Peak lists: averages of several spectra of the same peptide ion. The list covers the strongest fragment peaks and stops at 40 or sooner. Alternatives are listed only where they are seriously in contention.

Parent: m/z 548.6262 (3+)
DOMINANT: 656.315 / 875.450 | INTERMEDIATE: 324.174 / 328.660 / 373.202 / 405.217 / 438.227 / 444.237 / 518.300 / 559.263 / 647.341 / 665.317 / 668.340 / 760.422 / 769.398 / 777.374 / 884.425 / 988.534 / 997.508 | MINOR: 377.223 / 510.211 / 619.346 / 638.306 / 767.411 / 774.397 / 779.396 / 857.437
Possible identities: {"PLGHLELDLPDAPEK": "almost certain, 99%"}
Theoretical neutral mass: 1642.8566 Da
Intensity explained: 90%
Bond coverage: 9 of 14
Explained peaks:
324.174  b6^2
328.660  y6^2
373.202  y3
377.223  a4
405.217  b4
438.227  b8^2
444.237  y4
510.211  int(PDAPE)
518.300  b5
559.263  y5
619.346  a6
638.306  y6-H2O
647.341  b6
656.315  y6
760.422  b7
769.398  y7
857.437  b8-H2O
875.450  b8
884.425  y8
988.534  b9
997.508  y9

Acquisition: In terms of species, the sample is from Zea mays. Ions fragmented via CID.